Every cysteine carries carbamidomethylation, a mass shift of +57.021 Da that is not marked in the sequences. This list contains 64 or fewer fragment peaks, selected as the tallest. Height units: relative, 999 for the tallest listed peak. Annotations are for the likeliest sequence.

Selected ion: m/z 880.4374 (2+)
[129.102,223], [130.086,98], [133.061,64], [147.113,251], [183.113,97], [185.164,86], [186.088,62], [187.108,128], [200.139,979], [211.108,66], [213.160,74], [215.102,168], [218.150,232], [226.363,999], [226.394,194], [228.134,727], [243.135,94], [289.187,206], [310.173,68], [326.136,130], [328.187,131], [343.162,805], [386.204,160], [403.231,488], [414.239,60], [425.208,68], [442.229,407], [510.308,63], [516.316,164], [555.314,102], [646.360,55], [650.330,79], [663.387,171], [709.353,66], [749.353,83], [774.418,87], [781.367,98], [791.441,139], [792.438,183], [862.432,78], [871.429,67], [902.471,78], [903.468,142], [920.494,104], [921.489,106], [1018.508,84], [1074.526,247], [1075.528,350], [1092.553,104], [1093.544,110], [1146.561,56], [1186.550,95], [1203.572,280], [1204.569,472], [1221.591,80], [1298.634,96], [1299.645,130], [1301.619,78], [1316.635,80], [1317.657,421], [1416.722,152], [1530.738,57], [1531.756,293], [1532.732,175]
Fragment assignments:
  147.113 y1
  218.150 y2
  289.187 y3
  1186.550 y11
  1299.645 y12
  792.438 b7
  921.489 b8
  1092.553 b10
  129.102 y1-H2O
  130.086 y1-NH3
  200.139 y2-H2O
  774.418 b7-H2O
  903.468 b8-H2O
  1074.526 b10-H2O
  1075.528 b10-NH3
  871.429 precursor-H2O++
Ranked matches: {"KFNALFAQ(deam)GNYSEAAK": 0.60, "KFNALFAQGN(deam)YSEAAK": 0.40}
These differ only in where the modification sits.
Species: Homo sapiens

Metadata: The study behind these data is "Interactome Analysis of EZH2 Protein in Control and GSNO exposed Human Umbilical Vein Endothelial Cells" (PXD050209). The sample comes from Homo sapiens. Experimental condition: strain: HUVEC; material: endothelial cell lysate; extract: EZH2 immunoprecipitate. Enzyme used for proteolysis: trypsin. Measured on Orbitrap Exploris 240 (HCD).